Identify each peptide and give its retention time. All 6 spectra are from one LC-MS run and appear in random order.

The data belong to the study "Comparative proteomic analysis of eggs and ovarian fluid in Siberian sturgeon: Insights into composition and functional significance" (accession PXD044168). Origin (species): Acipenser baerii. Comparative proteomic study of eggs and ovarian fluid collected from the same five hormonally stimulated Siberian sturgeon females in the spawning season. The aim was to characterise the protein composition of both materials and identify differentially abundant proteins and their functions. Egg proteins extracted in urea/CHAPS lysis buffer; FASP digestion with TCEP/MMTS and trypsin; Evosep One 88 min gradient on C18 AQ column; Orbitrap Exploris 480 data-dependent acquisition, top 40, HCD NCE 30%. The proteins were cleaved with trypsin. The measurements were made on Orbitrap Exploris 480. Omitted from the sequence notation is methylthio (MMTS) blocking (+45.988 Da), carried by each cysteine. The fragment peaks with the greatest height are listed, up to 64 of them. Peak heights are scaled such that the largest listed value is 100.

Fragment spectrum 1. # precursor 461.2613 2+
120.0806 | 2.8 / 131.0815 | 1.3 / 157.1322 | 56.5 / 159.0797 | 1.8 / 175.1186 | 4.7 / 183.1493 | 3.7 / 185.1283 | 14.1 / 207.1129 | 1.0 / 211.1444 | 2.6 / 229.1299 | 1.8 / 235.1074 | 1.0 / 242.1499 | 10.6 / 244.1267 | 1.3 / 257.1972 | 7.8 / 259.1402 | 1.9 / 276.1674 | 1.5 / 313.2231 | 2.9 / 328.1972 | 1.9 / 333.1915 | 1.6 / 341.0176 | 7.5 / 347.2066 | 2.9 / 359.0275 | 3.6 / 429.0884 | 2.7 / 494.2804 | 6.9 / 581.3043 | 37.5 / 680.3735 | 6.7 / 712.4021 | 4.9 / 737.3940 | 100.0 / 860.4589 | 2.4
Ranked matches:
* AIGVSFATR (0.99)
Fragment assignments:
120.0806 | 2.8 "Imm-F" / 131.0815 | 1.3 "n/a" / 157.1322 | 56.5 "a2" / 159.0797 | 1.8 "n/a" / 175.1186 | 4.7 "y1" / 183.1493 | 3.7 "n/a" / 185.1283 | 14.1 "b2" / 207.1129 | 1.0 "internal SF-CO" / 211.1444 | 2.6 "n/a" / 229.1299 | 1.8 "n/a" / 235.1074 | 1.0 "internal SF" / 242.1499 | 10.6 "b3" / 244.1267 | 1.3 "n/a" / 257.1972 | 7.8 "n/a" / 259.1402 | 1.9 "y2-NH3" / 276.1674 | 1.5 "y2" / 313.2231 | 2.9 "n/a" / 328.1972 | 1.9 "n/a" / 333.1915 | 1.6 "n/a" / 341.0176 | 7.5 "n/a" / 347.2066 | 2.9 "y3" / 359.0275 | 3.6 "n/a" / 429.0884 | 2.7 "n/a" / 494.2804 | 6.9 "n/a" / 581.3043 | 37.5 "y5" / 680.3735 | 6.7 "y6" / 712.4021 | 4.9 "n/a" / 737.3940 | 100.0 "y7" / 860.4589 | 2.4 "n/a"
Elution time: 35.3 minutes

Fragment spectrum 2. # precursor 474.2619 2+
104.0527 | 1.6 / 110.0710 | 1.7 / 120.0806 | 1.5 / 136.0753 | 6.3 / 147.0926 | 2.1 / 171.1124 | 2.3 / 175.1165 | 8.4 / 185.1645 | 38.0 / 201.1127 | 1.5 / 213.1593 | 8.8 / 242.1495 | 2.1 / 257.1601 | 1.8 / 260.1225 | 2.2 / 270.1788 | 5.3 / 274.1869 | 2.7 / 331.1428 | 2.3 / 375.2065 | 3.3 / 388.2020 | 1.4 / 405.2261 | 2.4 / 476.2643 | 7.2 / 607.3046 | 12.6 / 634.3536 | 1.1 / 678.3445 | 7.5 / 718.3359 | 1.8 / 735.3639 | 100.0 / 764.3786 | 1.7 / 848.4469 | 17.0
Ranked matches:
* VLGAMAMVR (0.99)
Fragment assignments:
104.0527 | 1.6 "Imm-M" / 110.0710 | 1.7 "n/a" / 120.0806 | 1.5 "n/a" / 136.0753 | 6.3 "n/a" / 147.0926 | 2.1 "n/a" / 171.1124 | 2.3 "internal LG" / 175.1165 | 8.4 "y1" / 185.1645 | 38.0 "a2" / 201.1127 | 1.5 "n/a" / 213.1593 | 8.8 "b2" / 242.1495 | 2.1 "internal LGA" / 257.1601 | 1.8 "y2-NH3" / 260.1225 | 2.2 "n/a" / 270.1788 | 5.3 "b3" / 274.1869 | 2.7 "y2" / 331.1428 | 2.3 "internal GAMA" / 375.2065 | 3.3 "n/a" / 388.2020 | 1.4 "y3-NH3" / 405.2261 | 2.4 "y3" / 476.2643 | 7.2 "y4" / 607.3046 | 12.6 "y5" / 634.3536 | 1.1 "n/a" / 678.3445 | 7.5 "y6" / 718.3359 | 1.8 "y7-NH3" / 735.3639 | 100.0 "y7" / 764.3786 | 1.7 "n/a" / 848.4469 | 17.0 "y8"
Elution time: 40.4 minutes

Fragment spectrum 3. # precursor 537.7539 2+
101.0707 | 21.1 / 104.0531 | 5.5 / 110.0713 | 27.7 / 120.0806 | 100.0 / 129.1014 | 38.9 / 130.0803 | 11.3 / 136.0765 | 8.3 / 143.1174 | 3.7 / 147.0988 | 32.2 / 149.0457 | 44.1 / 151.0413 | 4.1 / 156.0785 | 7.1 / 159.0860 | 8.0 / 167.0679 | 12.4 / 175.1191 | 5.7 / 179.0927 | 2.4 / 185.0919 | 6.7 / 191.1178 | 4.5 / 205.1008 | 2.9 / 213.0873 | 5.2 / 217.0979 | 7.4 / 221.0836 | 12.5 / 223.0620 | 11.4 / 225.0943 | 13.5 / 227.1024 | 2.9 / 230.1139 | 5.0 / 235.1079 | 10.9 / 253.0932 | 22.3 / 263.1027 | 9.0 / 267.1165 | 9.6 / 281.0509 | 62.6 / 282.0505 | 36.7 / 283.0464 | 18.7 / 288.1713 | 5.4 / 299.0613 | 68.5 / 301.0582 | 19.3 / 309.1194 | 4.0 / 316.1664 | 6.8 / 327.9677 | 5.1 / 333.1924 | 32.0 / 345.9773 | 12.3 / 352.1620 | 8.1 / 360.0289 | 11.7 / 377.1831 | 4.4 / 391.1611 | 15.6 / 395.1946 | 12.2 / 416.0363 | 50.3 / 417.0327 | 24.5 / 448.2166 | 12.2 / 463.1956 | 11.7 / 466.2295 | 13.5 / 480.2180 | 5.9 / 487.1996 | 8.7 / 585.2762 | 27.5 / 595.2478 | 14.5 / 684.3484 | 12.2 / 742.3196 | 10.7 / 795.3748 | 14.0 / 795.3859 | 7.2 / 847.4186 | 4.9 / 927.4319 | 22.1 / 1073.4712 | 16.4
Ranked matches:
* FDQVHDWK (0.99)
Fragment assignments:
101.0707 | 21.1 "Imm-Q" / 104.0531 | 5.5 "n/a" / 110.0713 | 27.7 "Imm-H" / 120.0806 | 100.0 "Imm-F" / 129.1014 | 38.9 "y1-H2O" / 130.0803 | 11.3 "n/a" / 136.0765 | 8.3 "n/a" / 143.1174 | 3.7 "n/a" / 147.0988 | 32.2 "n/a" / 149.0457 | 44.1 "n/a" / 151.0413 | 4.1 "n/a" / 156.0785 | 7.1 "n/a" / 159.0860 | 8.0 "n/a" / 167.0679 | 12.4 "n/a" / 175.1191 | 5.7 "n/a" / 179.0927 | 2.4 "n/a" / 185.0919 | 6.7 "n/a" / 191.1178 | 4.5 "n/a" / 205.1008 | 2.9 "n/a" / 213.0873 | 5.2 "n/a" / 217.0979 | 7.4 "n/a" / 221.0836 | 12.5 "n/a" / 223.0620 | 11.4 "n/a" / 225.0943 | 13.5 "n/a" / 227.1024 | 2.9 "n/a" / 230.1139 | 5.0 "n/a" / 235.1079 | 10.9 "a2" / 253.0932 | 22.3 "n/a" / 263.1027 | 9.0 "b2" / 267.1165 | 9.6 "n/a" / 281.0509 | 62.6 "n/a" / 282.0505 | 36.7 "n/a" / 283.0464 | 18.7 "n/a" / 288.1713 | 5.4 "n/a" / 299.0613 | 68.5 "n/a" / 301.0582 | 19.3 "n/a" / 309.1194 | 4.0 "n/a" / 316.1664 | 6.8 "y2-NH3" / 327.9677 | 5.1 "n/a" / 333.1924 | 32.0 "y2" / 345.9773 | 12.3 "n/a" / 352.1620 | 8.1 "internal VHD" / 360.0289 | 11.7 "n/a" / 377.1831 | 4.4 "n/a" / 391.1611 | 15.6 "b3" / 395.1946 | 12.2 "n/a" / 416.0363 | 50.3 "n/a" / 417.0327 | 24.5 "n/a" / 448.2166 | 12.2 "y3" / 463.1956 | 11.7 "n/a" / 466.2295 | 13.5 "n/a" / 480.2180 | 5.9 "internal DQVH" / 487.1996 | 8.7 "n/a" / 585.2762 | 27.5 "y4" / 595.2478 | 14.5 "n/a" / 684.3484 | 12.2 "y5" / 742.3196 | 10.7 "b6" / 795.3748 | 14.0 "y6-NH3" / 795.3859 | 7.2 "n/a" / 847.4186 | 4.9 "n/a" / 927.4319 | 22.1 "y7" / 1073.4712 | 16.4 "n/a"
Elution time: 19.7 minutes

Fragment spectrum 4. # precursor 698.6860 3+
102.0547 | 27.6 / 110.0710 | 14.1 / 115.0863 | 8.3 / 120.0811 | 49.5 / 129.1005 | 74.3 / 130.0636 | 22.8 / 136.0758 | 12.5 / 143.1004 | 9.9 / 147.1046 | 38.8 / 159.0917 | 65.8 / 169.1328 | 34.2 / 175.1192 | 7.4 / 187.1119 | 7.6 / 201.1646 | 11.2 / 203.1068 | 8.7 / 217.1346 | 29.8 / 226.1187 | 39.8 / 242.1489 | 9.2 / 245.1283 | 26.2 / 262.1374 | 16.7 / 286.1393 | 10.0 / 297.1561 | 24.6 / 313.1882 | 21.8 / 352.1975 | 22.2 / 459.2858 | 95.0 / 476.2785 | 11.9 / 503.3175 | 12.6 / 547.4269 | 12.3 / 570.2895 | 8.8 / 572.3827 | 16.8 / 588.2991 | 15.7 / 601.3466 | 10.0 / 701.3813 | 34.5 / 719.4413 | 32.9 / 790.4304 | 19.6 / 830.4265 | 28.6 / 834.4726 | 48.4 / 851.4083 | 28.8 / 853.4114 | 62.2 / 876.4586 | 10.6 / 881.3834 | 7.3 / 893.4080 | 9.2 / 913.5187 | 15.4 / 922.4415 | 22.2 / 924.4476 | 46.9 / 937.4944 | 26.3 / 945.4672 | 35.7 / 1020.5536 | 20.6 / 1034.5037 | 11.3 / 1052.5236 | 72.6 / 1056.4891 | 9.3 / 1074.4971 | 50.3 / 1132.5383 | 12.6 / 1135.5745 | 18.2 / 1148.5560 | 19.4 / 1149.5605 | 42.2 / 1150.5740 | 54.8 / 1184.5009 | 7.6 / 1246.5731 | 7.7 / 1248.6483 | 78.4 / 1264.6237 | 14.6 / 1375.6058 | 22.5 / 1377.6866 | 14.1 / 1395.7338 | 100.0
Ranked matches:
* KVESGSLEEDWDFLPSKK (0.99)
Fragment assignments:
102.0547 | 27.6 "Imm-E" / 110.0710 | 14.1 "n/a" / 115.0863 | 8.3 "n/a" / 120.0811 | 49.5 "Imm-F" / 129.1005 | 74.3 "n/a" / 130.0636 | 22.8 "n/a" / 136.0758 | 12.5 "n/a" / 143.1004 | 9.9 "n/a" / 147.1046 | 38.8 "n/a" / 159.0917 | 65.8 "Imm-W" / 169.1328 | 34.2 "n/a" / 175.1192 | 7.4 "n/a" / 187.1119 | 7.6 "n/a" / 201.1646 | 11.2 "n/a" / 203.1068 | 8.7 "n/a" / 217.1346 | 29.8 "n/a" / 226.1187 | 39.8 "n/a" / 242.1489 | 9.2 "n/a" / 245.1283 | 26.2 "n/a" / 262.1374 | 16.7 "n/a" / 286.1393 | 10.0 "b6-NH3^2+" / 297.1561 | 24.6 "n/a" / 313.1882 | 21.8 "internal PSK" / 352.1975 | 22.2 "n/a" / 459.2858 | 95.0 "n/a" / 476.2785 | 11.9 "n/a" / 503.3175 | 12.6 "n/a" / 547.4269 | 12.3 "n/a" / 570.2895 | 8.8 "b6-H2O" / 572.3827 | 16.8 "y5" / 588.2991 | 15.7 "b6" / 601.3466 | 10.0 "n/a" / 701.3813 | 34.5 "b7" / 719.4413 | 32.9 "y6" / 790.4304 | 19.6 "n/a" / 830.4265 | 28.6 "b8" / 834.4726 | 48.4 "y7" / 851.4083 | 28.8 "n/a" / 853.4114 | 62.2 "n/a" / 876.4586 | 10.6 "n/a" / 881.3834 | 7.3 "n/a" / 893.4080 | 9.2 "n/a" / 913.5187 | 15.4 "n/a" / 922.4415 | 22.2 "n/a" / 924.4476 | 46.9 "n/a" / 937.4944 | 26.3 "n/a" / 945.4672 | 35.7 "n/a" / 1020.5536 | 20.6 "y8" / 1034.5037 | 11.3 "n/a" / 1052.5236 | 72.6 "n/a" / 1056.4891 | 9.3 "b10-H2O" / 1074.4971 | 50.3 "b10" / 1132.5383 | 12.6 "n/a" / 1135.5745 | 18.2 "y9" / 1148.5560 | 19.4 "n/a" / 1149.5605 | 42.2 "n/a" / 1150.5740 | 54.8 "n/a" / 1184.5009 | 7.6 "n/a" / 1246.5731 | 7.7 "n/a" / 1248.6483 | 78.4 "n/a" / 1264.6237 | 14.6 "y10" / 1375.6058 | 22.5 "b12" / 1377.6866 | 14.1 "n/a" / 1395.7338 | 100.0 "n/a"
Elution time: 49.6 minutes

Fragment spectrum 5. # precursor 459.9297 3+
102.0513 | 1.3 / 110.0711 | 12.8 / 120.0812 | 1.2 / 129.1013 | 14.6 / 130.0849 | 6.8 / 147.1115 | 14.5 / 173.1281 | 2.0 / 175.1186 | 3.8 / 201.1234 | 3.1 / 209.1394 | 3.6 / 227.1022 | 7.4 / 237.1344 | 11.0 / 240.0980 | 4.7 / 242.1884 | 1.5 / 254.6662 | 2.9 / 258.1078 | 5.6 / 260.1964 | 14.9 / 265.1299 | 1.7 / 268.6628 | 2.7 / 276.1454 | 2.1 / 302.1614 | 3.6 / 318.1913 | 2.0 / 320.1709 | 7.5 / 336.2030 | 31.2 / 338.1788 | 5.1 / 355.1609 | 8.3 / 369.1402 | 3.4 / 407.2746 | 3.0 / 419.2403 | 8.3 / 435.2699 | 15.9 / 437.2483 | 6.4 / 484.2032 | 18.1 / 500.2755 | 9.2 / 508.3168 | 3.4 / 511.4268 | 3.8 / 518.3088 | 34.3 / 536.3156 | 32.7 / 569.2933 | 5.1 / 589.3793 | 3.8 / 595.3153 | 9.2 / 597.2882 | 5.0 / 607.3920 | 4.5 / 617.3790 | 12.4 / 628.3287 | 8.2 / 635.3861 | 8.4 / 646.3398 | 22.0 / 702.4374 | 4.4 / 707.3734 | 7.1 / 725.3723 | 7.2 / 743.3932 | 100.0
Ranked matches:
* VVHVTVPEQELK (0.99)
Fragment assignments:
102.0513 | 1.3 "n/a" / 110.0711 | 12.8 "Imm-H" / 120.0812 | 1.2 "n/a" / 129.1013 | 14.6 "y1-H2O" / 130.0849 | 6.8 "y1-NH3" / 147.1115 | 14.5 "y1" / 173.1281 | 2.0 "internal VT-CO" / 175.1186 | 3.8 "n/a" / 201.1234 | 3.1 "internal VT" / 209.1394 | 3.6 "internal VH-CO" / 227.1022 | 7.4 "internal PE" / 237.1344 | 11.0 "internal VH" / 240.0980 | 4.7 "internal EQ-H2O" / 242.1884 | 1.5 "n/a" / 254.6662 | 2.9 "n/a" / 258.1078 | 5.6 "internal EQ" / 260.1964 | 14.9 "y2" / 265.1299 | 1.7 "n/a" / 268.6628 | 2.7 "b5^2+" / 276.1454 | 2.1 "n/a" / 302.1614 | 3.6 "n/a" / 318.1913 | 2.0 "n/a" / 320.1709 | 7.5 "internal HVT-H2O" / 336.2030 | 31.2 "b3" / 338.1788 | 5.1 "internal HVT" / 355.1609 | 8.3 "internal PEQ" / 369.1402 | 3.4 "n/a" / 407.2746 | 3.0 "a4" / 419.2403 | 8.3 "n/a" / 435.2699 | 15.9 "b4" / 437.2483 | 6.4 "internal VHVT" / 484.2032 | 18.1 "internal PEQE" / 500.2755 | 9.2 "y4-NH3" / 508.3168 | 3.4 "n/a" / 511.4268 | 3.8 "n/a" / 518.3088 | 34.3 "b5-H2O" / 536.3156 | 32.7 "b5" / 569.2933 | 5.1 "n/a" / 589.3793 | 3.8 "n/a" / 595.3153 | 9.2 "n/a" / 597.2882 | 5.0 "internal PEQEL" / 607.3920 | 4.5 "a6" / 617.3790 | 12.4 "b6-H2O" / 628.3287 | 8.2 "y5-H2O" / 635.3861 | 8.4 "b6" / 646.3398 | 22.0 "y5" / 702.4374 | 4.4 "n/a" / 707.3734 | 7.1 "n/a" / 725.3723 | 7.2 "n/a" / 743.3932 | 100.0 "y6"
Elution time: 28.3 minutes

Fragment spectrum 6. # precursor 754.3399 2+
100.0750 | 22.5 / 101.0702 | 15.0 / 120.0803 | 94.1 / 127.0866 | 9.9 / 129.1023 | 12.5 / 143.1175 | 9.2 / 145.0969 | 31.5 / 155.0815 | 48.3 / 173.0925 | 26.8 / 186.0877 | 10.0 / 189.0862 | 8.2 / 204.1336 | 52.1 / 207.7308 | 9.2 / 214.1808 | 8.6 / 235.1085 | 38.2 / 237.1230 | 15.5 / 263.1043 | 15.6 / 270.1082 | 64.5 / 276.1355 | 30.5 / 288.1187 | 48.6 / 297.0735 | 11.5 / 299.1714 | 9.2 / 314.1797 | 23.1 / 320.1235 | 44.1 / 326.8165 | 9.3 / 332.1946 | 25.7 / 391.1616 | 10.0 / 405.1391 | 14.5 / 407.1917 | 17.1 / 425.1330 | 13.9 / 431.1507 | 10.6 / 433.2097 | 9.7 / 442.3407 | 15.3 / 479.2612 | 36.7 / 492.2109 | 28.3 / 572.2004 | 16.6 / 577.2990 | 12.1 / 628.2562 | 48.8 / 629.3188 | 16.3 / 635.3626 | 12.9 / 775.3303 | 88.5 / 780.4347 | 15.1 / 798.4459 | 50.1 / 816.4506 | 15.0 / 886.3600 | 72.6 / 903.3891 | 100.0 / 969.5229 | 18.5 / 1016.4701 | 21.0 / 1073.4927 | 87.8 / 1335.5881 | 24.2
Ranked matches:
* ATDFGIQFCFQGK (0.99)
Fragment assignments:
100.0750 | 22.5 "n/a" / 101.0702 | 15.0 "Imm-Q" / 120.0803 | 94.1 "Imm-F" / 127.0866 | 9.9 "n/a" / 129.1023 | 12.5 "y1-H2O" / 143.1175 | 9.2 "n/a" / 145.0969 | 31.5 "a2" / 155.0815 | 48.3 "b2-H2O" / 173.0925 | 26.8 "b2" / 186.0877 | 10.0 "internal QG" / 189.0862 | 8.2 "n/a" / 204.1336 | 52.1 "y2" / 207.7308 | 9.2 "n/a" / 214.1808 | 8.6 "n/a" / 235.1085 | 38.2 "internal DF-CO" / 237.1230 | 15.5 "n/a" / 263.1043 | 15.6 "internal DF" / 270.1082 | 64.5 "b3-H2O" / 276.1355 | 30.5 "internal QF" / 288.1187 | 48.6 "b3" / 297.0735 | 11.5 "internal FC" / 299.1714 | 9.2 "internal GIQ" / 314.1797 | 23.1 "n/a" / 320.1235 | 44.1 "internal DFG" / 326.8165 | 9.3 "n/a" / 332.1946 | 25.7 "y3" / 391.1616 | 10.0 "n/a" / 405.1391 | 14.5 "n/a" / 407.1917 | 17.1 "n/a" / 425.1330 | 13.9 "internal QFC" / 431.1507 | 10.6 "n/a" / 433.2097 | 9.7 "internal DFGI" / 442.3407 | 15.3 "n/a" / 479.2612 | 36.7 "y4" / 492.2109 | 28.3 "b5" / 572.2004 | 16.6 "internal QFCF" / 577.2990 | 12.1 "n/a" / 628.2562 | 48.8 "y5" / 629.3188 | 16.3 "n/a" / 635.3626 | 12.9 "n/a" / 775.3303 | 88.5 "y6" / 780.4347 | 15.1 "n/a" / 798.4459 | 50.1 "n/a" / 816.4506 | 15.0 "n/a" / 886.3600 | 72.6 "y7-NH3" / 903.3891 | 100.0 "y7" / 969.5229 | 18.5 "n/a" / 1016.4701 | 21.0 "y8" / 1073.4927 | 87.8 "y9" / 1335.5881 | 24.2 "y11"
Elution time: 86.6 minutes